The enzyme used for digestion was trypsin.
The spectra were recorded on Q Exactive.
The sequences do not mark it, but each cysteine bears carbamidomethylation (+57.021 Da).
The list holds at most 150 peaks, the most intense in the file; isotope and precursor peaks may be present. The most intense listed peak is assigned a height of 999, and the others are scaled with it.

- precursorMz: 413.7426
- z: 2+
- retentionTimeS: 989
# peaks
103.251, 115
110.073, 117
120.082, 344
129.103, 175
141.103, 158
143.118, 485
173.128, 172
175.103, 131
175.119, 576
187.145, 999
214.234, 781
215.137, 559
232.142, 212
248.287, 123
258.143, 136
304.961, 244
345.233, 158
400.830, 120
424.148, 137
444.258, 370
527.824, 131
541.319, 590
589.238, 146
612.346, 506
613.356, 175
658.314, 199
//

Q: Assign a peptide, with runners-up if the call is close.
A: TLAPPTAR
Match confidence: confident, 99%
Alternatives: none found

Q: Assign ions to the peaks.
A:
- 175.119: y1
- 187.145: a2
- 215.137: b2
- 444.258: y4
- 541.319: y5
- 612.346: y6

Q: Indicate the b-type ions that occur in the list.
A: b2.